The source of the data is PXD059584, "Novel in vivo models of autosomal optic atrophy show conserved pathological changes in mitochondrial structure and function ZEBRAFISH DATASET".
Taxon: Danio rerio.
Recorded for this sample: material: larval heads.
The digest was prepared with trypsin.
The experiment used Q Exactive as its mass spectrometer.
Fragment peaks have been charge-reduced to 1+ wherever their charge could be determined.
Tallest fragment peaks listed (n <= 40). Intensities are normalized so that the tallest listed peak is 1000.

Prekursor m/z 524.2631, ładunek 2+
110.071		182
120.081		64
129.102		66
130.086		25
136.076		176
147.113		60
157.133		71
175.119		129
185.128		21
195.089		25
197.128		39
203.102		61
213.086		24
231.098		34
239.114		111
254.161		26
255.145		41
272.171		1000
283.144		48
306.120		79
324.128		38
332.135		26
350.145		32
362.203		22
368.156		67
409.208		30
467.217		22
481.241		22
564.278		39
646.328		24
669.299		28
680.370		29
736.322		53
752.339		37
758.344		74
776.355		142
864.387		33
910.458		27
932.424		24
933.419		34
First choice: HTEPVPDPR
Match confidence: firm, 99%
Modified residues: none; Formula: C45H70N14O15; Theoretical neutral mass: 1046.5145 Da; Mass error: -2.7 ppm; Cleavages seen: 6 of 8; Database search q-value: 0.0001; Taxon: Danio rerio
Fragment ions: 175.119 y1, 272.171 y2, 680.370 y6, 910.458 y8, 239.114 b2, 368.156 b3, 564.278 b5, 776.355 b7, 254.161 y2-H2O, 255.145 y2-NH3, 350.145 b3-H2O, 758.344 b7-H2O, 197.128 internal PV, 203.102 internal TE-CO, 213.086 internal PD, 231.098 internal TE, 409.208 internal PVPD, 110.071 immonium H